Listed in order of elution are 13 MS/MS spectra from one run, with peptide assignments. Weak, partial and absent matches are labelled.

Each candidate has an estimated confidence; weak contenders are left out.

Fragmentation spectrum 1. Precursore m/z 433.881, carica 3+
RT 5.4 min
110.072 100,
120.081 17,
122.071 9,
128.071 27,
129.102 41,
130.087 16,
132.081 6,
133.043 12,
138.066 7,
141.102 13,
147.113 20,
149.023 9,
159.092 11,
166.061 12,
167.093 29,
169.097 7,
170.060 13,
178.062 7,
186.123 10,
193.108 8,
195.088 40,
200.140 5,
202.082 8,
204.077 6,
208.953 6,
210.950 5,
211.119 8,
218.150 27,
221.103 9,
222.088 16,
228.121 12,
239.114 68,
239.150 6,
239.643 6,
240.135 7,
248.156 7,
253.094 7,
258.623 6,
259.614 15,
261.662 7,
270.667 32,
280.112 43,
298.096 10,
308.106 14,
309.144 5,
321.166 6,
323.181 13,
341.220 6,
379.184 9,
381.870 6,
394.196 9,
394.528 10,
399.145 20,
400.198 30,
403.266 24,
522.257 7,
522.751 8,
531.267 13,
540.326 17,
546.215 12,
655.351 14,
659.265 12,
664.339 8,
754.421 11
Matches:
- THC[+57.0215]FVDHK[+57.0215]AK (prob. 85%)
- something unlisted (prob. 15%)
Theoretical neutral mass: 1298.6190 Da; Cleavages seen: 9 of 9; Residues whose order the peaks leave open: none
Fragment assignments:
110.072  imm. H
120.081  imm. F
129.102  y1-H2O
130.087  y1-NH3
133.043  imm. C(cam)
147.113  y1
200.140  y2-H2O
211.119  a2
218.150  y2
221.103  b2-H2O
239.114  b2
253.094  DH internal
270.667  y4 2+
280.112  C[+57.0215]F-CO internal
298.096  HC[+57.0215] internal
308.106  C[+57.0215]F internal
323.181  HK[+57.0215] internal
399.145  b3
400.198  y9 3+
403.266  y3
522.257  y8-H2O 2+
522.751  y8-NH3 2+
531.267  y8 2+
540.326  y4
546.215  b4
655.351  y5
754.421  y6

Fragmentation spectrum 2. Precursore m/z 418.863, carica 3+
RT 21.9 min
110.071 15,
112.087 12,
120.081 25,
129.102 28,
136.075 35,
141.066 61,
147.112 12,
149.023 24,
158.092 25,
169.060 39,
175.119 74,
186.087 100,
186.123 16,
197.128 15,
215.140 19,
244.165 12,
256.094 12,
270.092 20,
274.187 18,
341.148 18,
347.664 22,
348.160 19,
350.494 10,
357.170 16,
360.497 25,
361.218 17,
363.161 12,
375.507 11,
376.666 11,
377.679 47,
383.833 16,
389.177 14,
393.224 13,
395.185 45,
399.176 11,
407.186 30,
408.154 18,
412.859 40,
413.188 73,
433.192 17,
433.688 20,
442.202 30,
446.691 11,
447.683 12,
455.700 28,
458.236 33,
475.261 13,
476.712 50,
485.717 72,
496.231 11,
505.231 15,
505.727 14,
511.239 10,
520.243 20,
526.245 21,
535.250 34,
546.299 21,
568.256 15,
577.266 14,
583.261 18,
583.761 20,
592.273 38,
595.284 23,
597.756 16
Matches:
- ANVSEAVANSVR, carrying a calcium ion in place of two protons (+37.947 Da) at an undetermined site (prob. 90%)
Fragment assignments:
112.087  imm. R-NH3
158.092  a2
169.060  b2-NH3
175.119  y1
186.087  b2
274.187  y2
357.170  y10 3+
361.218  y3
395.185  y11 3+
412.859  p-H2O 3+
413.188  p-NH3 3+
433.192  y8-H2O 2+
433.688  y8-NH3 2+
442.202  y8 2+
458.236  y4-NH3
475.261  y4
476.712  y9-H2O 2+
485.717  y9 2+
526.245  y10-H2O 2+
535.250  y10 2+
546.299  y5
583.261  y11-H2O 2+
583.761  y11-NH3 2+
592.273  y11 2+

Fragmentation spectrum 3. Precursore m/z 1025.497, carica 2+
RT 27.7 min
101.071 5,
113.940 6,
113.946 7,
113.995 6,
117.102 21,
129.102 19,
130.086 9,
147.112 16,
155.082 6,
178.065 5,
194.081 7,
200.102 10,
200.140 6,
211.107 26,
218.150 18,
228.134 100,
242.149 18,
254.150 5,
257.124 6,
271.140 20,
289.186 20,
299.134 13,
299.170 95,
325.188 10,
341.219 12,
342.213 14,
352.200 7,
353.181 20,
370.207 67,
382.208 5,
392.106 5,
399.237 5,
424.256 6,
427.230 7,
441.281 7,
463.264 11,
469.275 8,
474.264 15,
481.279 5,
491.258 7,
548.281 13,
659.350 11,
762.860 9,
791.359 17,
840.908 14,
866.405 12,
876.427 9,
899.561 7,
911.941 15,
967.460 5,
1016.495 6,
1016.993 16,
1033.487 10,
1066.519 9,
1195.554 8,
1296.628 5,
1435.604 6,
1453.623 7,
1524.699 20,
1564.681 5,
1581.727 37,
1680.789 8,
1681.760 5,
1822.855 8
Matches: none found

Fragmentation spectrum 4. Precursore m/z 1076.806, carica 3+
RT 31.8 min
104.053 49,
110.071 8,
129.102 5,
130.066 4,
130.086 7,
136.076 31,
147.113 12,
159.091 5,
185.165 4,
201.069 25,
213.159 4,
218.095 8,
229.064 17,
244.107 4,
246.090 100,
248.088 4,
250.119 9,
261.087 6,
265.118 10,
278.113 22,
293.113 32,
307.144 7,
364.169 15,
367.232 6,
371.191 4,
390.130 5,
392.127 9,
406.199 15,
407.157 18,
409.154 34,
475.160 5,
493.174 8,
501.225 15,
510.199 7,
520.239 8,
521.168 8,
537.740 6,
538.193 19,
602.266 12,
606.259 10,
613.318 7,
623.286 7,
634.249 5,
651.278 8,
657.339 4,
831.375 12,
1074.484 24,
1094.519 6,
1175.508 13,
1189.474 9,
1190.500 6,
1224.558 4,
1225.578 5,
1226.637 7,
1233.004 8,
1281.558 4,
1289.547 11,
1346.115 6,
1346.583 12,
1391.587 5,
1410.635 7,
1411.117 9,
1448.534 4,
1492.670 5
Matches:
- MNYELLDSNARPTATC[+57.0215]TTN[+0.9840]GWTQTHGC[+57.0215]K (prob. 85%)
- something unlisted (prob. 15%)
Theoretical neutral mass: 3227.4070 Da; Cleavages seen: 13 of 27; Residues whose order the peaks leave open: M1-N2, L6-D7, S8-C16, T17-N19, G20-W21, T22-Q23
Fragment assignments:
104.053  imm. M
110.071  imm. H
129.102  y1-H2O
130.086  y1-NH3
136.076  imm. Y
147.113  y1
159.091  imm. W
218.095  a2
229.064  b2-NH3
244.107  GW internal
246.090  b2
250.119  NY-CO internal
265.118  YE-CO internal
278.113  NY internal
293.113  YE internal
307.144  y2
364.169  y3
371.191  PTAT internal
392.127  b3-NH3
406.199  YEL internal
407.157  NYE internal
409.154  b3
501.225  y4
510.199  a4
520.239  NYEL internal
521.168  b4-NH3
537.740  y9 2+
538.193  b4
602.266  y5
623.286  a5
634.249  b5-NH3
651.278  b5
831.375  y7
1074.484  y9
1175.508  y21 2+
1190.500  b21-H2O 2+
1346.115  y24 2+
1391.587  y12
1410.635  y25 2+

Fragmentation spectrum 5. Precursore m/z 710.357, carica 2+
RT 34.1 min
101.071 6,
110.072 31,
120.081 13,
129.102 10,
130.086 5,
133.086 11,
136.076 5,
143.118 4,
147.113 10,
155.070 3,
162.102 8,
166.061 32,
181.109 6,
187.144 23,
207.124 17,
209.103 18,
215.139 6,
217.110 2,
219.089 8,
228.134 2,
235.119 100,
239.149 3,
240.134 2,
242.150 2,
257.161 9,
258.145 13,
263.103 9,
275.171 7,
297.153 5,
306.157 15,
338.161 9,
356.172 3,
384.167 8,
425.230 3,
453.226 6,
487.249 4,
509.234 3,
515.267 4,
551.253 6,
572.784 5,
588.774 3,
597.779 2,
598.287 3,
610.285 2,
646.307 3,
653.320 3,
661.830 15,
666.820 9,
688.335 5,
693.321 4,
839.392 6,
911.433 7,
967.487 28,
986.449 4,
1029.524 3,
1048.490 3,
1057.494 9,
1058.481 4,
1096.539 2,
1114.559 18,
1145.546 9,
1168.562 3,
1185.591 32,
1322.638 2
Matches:
- PHAFPFLTPDQK, carrying a sodium ion in place of a proton (+21.982 Da) at an undetermined site (prob. 90%)
Fragment assignments:
101.071  imm. Q
110.072  imm. H
120.081  imm. F
129.102  y1-H2O
130.086  y1-NH3
147.113  y1
181.109  HA-CO internal
187.144  LT-CO internal
207.124  a2
209.103  HA internal
215.139  LT internal
217.110  b2-H2O
235.119  b2
257.161  y2-H2O
258.145  y2-NH3
275.171  y2
306.157  b3
356.172  HAF internal
425.230  a4
453.226  b4
509.234  y4
610.285  y5
653.320  y11-NH3 2+
661.830  y11 2+
693.321  PFLTPD[+21.9819] internal
967.487  y8
1096.539  y9-H2O
1114.559  y9
1145.546  b10
1168.562  y10-NH3
1185.591  y10
1322.638  y11

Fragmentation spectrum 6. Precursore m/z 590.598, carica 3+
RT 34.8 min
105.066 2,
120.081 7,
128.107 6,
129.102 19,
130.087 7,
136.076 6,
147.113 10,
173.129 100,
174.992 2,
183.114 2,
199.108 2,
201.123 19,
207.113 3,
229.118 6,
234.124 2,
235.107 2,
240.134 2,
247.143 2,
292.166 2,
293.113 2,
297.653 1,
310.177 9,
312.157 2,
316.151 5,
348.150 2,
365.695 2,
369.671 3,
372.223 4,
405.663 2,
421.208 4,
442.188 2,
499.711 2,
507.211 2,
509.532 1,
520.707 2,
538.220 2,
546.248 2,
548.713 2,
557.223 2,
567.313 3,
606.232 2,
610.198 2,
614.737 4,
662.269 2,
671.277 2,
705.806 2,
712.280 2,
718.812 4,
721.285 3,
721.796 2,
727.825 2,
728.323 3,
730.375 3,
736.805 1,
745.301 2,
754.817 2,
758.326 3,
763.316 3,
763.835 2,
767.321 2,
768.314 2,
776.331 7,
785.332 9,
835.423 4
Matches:
- SIDLLDDTEYKEYK with a calcium ion in place of two protons (+37.947 Da) (unlocalised) (prob. 90%)
Fragment assignments:
129.102  y1-H2O
130.087  y1-NH3
136.076  imm. Y
147.113  y1
173.129  a2
183.114  b2-H2O
201.123  b2
229.118  ID internal
292.166  y2-H2O
293.113  EY internal
310.177  y2
316.151  b3
365.695  y5 2+
421.208  y3-H2O
499.711  y7 2+
548.713  y8-NH3 2+
557.223  y8 2+
567.313  y4
606.232  y9-NH3 2+
614.737  y9 2+
662.269  y10-H2O 2+
671.277  y10 2+
718.812  y11-H2O 2+
721.796  b12-H2O 2+
727.825  y11 2+
728.323  y11 2+ M+1
730.375  y5
776.331  y12-H2O 2+
785.332  y12 2+

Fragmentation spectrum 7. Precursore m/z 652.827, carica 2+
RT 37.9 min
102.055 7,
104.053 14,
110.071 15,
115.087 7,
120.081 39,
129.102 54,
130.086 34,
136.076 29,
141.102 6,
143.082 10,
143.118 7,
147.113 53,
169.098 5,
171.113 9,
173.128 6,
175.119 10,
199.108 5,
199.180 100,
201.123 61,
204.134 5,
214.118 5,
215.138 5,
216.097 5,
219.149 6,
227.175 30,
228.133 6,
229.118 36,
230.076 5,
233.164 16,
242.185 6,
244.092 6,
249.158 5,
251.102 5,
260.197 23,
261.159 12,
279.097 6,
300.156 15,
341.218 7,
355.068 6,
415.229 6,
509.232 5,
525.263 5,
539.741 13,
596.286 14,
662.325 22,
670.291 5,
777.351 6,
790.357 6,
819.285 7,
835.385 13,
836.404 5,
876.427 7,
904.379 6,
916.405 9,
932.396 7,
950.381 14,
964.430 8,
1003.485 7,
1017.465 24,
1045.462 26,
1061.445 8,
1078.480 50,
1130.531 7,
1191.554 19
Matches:
- ILNEFYNELK plus a sodium ion in place of a proton (+21.982 Da), site not determined (prob. 90%)
Fragment assignments:
102.055  imm. E
120.081  imm. F
129.102  y1-H2O
130.086  y1-NH3
136.076  imm. Y
147.113  y1
199.180  a2
216.097  NE-CO internal
227.175  b2
228.133  LN internal
242.185  y2-H2O
244.092  NE internal
260.197  y2
341.218  b3
525.263  y4
539.741  y8 2+
596.286  y9 2+
835.385  y6
876.427  b7-H2O
964.430  y7
1017.465  a8
1045.462  b8
1061.445  y8-NH3
1078.480  y8
1191.554  y9

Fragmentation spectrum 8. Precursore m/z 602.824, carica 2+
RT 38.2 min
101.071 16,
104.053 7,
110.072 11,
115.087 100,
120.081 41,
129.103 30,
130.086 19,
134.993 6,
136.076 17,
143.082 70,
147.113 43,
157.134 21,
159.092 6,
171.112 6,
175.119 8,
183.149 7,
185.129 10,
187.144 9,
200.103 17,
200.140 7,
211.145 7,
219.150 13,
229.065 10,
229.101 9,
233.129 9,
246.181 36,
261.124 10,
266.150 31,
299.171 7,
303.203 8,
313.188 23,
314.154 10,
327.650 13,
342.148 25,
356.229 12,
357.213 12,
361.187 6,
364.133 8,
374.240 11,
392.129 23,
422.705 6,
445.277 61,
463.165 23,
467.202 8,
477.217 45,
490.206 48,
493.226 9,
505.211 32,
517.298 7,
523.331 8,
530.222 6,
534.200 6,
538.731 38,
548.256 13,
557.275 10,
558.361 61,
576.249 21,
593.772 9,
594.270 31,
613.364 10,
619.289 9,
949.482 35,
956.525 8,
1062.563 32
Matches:
- AALN[-17.0265]MYIAQVK (prob. 70%)
- something unlisted (prob. 30%)
Fragment assignments:
101.071  imm. Q
104.053  imm. M
115.087  a2
129.103  y1-H2O
130.086  y1-NH3
136.076  imm. Y
143.082  b2
147.113  y1
157.134  AL-CO internal
185.129  AL internal
200.103  AQ internal
229.065  N[-17.0265]M internal
246.181  y2
299.171  AQV internal
313.188  IAQ internal
342.148  LN[-17.0265]M internal
356.229  y3-H2O
357.213  y3-NH3
374.240  y3
392.129  N[-17.0265]MY internal
445.277  y4
505.211  LN[-17.0265]MY internal
558.361  y5
949.482  y8
1062.563  y9

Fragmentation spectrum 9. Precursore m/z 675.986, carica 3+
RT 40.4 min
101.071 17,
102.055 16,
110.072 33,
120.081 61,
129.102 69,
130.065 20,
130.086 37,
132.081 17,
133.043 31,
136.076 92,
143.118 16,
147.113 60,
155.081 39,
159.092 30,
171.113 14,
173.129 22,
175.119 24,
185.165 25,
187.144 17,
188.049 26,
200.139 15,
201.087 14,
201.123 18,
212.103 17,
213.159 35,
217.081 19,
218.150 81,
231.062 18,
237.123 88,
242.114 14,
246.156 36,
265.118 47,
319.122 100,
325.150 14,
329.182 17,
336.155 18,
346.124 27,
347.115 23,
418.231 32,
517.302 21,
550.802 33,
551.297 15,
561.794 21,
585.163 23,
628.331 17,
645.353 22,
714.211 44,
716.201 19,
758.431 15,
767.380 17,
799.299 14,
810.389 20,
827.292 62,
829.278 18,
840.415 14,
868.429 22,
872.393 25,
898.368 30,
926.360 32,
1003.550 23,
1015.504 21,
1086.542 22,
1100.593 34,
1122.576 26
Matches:
- C[+57.0215]WSEELVPGSTIQVAEAK with a sodium ion in place of a proton (+21.982 Da) (unlocalised) (prob. 90%)
Fragment assignments:
101.071  imm. Q
102.055  imm. E
129.102  y1-H2O
130.086  y1-NH3
133.043  a1
143.118  VA-CO internal
147.113  y1
155.081  PG internal
159.092  imm. W
171.113  VA internal
185.165  LV-CO internal
200.139  y2-H2O
201.087  AE internal
201.123  y2-NH3
213.159  LV internal
218.150  y2
242.114  PGS internal
319.122  a2
329.182  y3-H2O
347.115  b2
418.231  y4
517.302  y5
550.802  y11 2+
585.163  b4
628.331  y6-NH3
645.353  y6
714.211  b5
758.431  y7
799.299  a6
827.292  b6
840.415  y16 2+
898.368  a7
926.360  b7
1003.550  y10
1100.593  y11

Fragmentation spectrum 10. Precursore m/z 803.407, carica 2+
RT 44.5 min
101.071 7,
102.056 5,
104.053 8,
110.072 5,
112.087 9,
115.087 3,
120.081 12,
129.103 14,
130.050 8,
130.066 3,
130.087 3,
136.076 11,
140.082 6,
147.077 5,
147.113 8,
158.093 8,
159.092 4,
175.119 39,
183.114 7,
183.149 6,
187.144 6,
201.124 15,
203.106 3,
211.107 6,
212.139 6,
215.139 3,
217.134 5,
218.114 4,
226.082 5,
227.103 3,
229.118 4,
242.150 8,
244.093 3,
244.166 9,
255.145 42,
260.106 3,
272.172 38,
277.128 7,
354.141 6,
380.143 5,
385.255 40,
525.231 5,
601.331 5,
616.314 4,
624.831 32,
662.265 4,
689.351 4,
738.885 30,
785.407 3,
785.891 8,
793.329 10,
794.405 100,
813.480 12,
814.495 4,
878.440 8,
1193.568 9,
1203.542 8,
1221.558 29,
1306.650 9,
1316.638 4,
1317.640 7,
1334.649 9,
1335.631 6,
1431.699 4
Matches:
- EVENAVEVISEIPR, carrying a sodium ion in place of a proton (+21.982 Da) at an undetermined site (prob. 90%)
Fragment assignments:
102.056  a1
112.087  imm. R-NH3
158.093  y1-NH3
175.119  y1
201.124  a2
211.107  b2-H2O
229.118  b2
255.145  y2-NH3
272.172  y2
380.143  b3
385.255  y3
601.331  y5
689.351  y12 2+
738.885  y13 2+
793.329  b7
794.405  p-H2O 2+
813.480  y7
1193.568  a11
1203.542  b11-H2O
1221.558  b11
1306.650  a12
1316.638  b12-H2O
1334.649  b12
1431.699  b13

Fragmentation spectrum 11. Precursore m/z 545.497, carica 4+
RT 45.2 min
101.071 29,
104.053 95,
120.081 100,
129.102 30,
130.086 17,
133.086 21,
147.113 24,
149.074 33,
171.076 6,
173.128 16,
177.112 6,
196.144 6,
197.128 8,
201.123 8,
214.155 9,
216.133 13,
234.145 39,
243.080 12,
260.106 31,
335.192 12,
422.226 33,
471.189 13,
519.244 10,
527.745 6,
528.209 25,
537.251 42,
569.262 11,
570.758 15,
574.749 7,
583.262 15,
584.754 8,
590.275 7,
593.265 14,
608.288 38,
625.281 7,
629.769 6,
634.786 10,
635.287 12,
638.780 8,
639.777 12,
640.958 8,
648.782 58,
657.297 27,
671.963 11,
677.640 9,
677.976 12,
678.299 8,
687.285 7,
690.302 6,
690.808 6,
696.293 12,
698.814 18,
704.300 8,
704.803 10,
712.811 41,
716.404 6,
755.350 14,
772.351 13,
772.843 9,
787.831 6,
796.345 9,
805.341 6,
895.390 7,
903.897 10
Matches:
- MQLSQSLDNLQQFADSTSK, carrying a calcium ion in place of two protons (+37.947 Da) at an undetermined site (prob. 90%)
Fragment assignments:
101.071  imm. Q
104.053  imm. M
120.081  imm. F
129.102  y1-H2O
130.086  y1-NH3
147.113  y1
173.128  LS-CO internal
201.123  LS internal
216.133  y2-H2O
234.145  y2
243.080  b2-NH3
260.106  b2
335.192  y3
422.226  y4
519.244  y5-H2O
537.251  y5
590.275  y6-H2O
608.288  y6
657.297  b6-H2O
687.285  y12-H2O 2+
696.293  y12 2+
755.350  y7
787.831  y14-NH3 2+
796.345  y14 2+
903.897  y16 2+

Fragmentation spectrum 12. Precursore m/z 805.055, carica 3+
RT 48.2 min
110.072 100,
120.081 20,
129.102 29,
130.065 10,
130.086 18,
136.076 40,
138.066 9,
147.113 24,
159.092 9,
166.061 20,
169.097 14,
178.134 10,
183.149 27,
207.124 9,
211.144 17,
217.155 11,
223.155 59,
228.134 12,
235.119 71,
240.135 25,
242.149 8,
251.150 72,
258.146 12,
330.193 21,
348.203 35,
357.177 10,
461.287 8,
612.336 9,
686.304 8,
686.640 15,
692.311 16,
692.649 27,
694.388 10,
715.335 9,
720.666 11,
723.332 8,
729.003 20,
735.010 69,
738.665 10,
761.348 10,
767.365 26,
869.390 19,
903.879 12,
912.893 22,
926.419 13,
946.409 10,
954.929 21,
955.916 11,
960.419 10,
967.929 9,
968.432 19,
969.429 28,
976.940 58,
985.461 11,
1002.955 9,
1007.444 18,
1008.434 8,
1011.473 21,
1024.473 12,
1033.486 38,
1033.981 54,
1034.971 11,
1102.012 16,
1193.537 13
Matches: unidentified

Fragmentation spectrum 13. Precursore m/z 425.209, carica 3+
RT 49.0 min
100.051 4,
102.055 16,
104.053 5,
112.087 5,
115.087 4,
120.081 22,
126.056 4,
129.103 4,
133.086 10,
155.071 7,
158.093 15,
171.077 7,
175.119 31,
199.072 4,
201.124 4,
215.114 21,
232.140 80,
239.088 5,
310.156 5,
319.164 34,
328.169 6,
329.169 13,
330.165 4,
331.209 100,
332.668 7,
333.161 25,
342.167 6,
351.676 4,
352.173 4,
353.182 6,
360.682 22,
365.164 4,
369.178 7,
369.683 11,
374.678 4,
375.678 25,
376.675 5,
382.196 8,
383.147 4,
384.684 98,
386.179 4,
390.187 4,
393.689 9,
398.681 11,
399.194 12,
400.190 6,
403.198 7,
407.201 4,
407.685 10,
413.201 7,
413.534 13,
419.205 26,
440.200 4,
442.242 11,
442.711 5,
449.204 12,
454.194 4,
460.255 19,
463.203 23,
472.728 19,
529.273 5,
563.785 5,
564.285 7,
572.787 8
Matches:
- ESLFAIMEVGR + a sodium ion in place of a proton (+21.982 Da) (site open) (prob. 90%)
Fragment assignments:
102.055  a1
104.053  imm. M
112.087  imm. R-NH3
120.081  imm. F
158.093  y1-NH3
175.119  y1
199.072  b2-H2O
201.124  SL internal
215.114  y2-NH3
232.140  y2
330.165  b3
331.209  y3
382.196  y10 3+
390.187  y7-H2O 2+
399.194  y7 2+
419.205  p-H2O 3+
472.728  y8 2+
529.273  y9 2+
563.785  y10-H2O 2+
564.285  y10-NH3 2+
572.787  y10 2+

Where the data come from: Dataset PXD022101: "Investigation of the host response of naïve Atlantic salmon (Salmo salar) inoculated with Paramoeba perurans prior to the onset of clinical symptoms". In terms of species, the sample is from Salmo salar. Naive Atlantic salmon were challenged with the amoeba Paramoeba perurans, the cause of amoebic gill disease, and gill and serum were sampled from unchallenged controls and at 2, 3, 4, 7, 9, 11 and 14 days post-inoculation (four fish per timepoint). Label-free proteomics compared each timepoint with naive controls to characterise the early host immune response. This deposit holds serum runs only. Conditions of this sample: material: blood serum. For digestion, trypsin was used. Precursors were fragmented using HCD; instrument: Q Exactive.